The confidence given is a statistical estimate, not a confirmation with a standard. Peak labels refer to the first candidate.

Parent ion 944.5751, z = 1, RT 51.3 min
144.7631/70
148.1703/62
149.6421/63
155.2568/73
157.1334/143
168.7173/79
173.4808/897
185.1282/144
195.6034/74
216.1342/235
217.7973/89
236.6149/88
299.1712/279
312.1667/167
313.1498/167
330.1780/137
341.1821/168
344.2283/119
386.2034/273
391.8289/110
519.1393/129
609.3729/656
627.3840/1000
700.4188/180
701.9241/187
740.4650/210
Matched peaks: {"157.13": "a2", "185.13": "b2", "216.13": "internal-SK", "299.17": "b3", "312.17": "internal-NSK-H2O", "330.18": "internal-NSK", "386.20": "b4", "609.37": "b6-H2O", "627.38": "b6", "740.47": "b7"}
Top hit: ALNSKILSV
Confidence: almost certain, 99%
Modifications: none; Calculated mass: 943.5702 Da; Mass error: -2.5 ppm; Protein match: Ankyrin repeat domain-containing protein 27 (ANKRD27, Q96NW4); Protein positions: 605-613; Precursor neutral mass: 943.568 Da

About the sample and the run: Organism of origin: Homo sapiens. Sample conditions: run type: fraction series; strain: SK-N-MC expressing HLA-A*02:01; material: cells; health: Ewing sarcoma; treatment: untreated; extract: HLA class I peptides (bb7.2 immunoprecipitation); fraction: 10. The samples were not digested with a protease. Mass spectrometer: Orbitrap Fusion.